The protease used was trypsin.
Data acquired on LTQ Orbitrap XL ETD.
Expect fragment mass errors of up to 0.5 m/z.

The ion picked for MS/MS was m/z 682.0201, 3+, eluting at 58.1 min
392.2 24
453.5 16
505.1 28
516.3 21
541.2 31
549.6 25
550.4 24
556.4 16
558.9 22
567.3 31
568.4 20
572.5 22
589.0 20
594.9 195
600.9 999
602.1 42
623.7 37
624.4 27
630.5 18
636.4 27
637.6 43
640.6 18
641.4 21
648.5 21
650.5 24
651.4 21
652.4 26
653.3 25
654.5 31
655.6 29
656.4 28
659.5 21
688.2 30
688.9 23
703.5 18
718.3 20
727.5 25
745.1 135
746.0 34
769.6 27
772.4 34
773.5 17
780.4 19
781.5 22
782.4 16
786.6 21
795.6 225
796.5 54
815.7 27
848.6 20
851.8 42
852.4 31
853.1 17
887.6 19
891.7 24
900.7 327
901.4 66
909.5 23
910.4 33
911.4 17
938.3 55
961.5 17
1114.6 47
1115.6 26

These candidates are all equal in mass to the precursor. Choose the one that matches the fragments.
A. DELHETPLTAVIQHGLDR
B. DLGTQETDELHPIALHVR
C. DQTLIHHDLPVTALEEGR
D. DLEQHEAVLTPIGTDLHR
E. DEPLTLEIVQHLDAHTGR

Selected: E, DEPLTLEIVQHLDAHTGR. Match counts for b and y ions: 3 for A, 3 for B, 1 for C, 5 for D and 13 for E.

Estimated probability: 99%
Interpreted peaks: 541.2 is y5, 567.3 is y10++, 594.9 is y16-H2O+++, 600.9 is y16+++, 745.1 is y13++, 795.6 is y14++, 900.7 is y16++